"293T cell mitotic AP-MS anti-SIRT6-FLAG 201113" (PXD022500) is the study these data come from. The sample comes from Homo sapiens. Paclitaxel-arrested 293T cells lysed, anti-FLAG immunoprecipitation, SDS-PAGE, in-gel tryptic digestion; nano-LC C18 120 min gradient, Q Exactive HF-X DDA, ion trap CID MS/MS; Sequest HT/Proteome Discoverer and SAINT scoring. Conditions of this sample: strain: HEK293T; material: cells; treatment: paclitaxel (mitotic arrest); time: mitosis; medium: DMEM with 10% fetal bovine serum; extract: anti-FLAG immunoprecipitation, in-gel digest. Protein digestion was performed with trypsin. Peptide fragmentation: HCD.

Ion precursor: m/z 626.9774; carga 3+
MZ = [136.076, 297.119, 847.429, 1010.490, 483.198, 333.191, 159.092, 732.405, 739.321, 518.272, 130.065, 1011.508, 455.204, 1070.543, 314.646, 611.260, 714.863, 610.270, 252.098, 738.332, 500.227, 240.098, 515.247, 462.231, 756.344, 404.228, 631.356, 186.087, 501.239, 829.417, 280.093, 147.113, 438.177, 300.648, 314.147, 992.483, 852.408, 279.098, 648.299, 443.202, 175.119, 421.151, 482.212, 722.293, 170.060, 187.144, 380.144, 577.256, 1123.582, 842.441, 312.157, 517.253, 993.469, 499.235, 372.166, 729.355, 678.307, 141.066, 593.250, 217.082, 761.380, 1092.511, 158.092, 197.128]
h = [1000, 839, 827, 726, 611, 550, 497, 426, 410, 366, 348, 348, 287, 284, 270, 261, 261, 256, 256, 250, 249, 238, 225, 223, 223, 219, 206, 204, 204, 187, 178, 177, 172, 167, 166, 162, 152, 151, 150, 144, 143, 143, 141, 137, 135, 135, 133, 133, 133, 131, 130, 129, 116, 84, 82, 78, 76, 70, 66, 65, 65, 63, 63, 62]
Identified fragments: y1 +K at 147.113; y2 +W at 333.191; y3 +A at 404.228; y4 +N at 518.272; y5 +L at 631.356; y6 +T at 732.405; y7 +D at 847.429; y8 +Y at 1010.490; y9 +L at 1123.582; b1 +(+57.02)-Q at 186.087; b2 +Q at 314.147; b3 +W at 500.227; b5 +QQ at 756.344; y4-17 at 501.239; y7-18 at 829.417; y8-18 at 992.483; y8-17 at 993.469; b2-17 at 297.119; b3-18 at 482.212; b3-17 at 483.198; b4-18 at 610.270; b4-17 at 611.260; b5-18 at 738.332; b5-17 at 739.321; b6-17 at 852.408; a1 at 158.092; int(DT) at 217.082; int(YD) at 279.098; int(NAW) at 372.166; int(YDT) at 380.144; int(QWQ) at 443.202; Y immonium at 136.076; W immonium at 159.092
Assignment: (+57.02)-QQWQQLYDTLNAWK, 55%; or something unlisted, 45%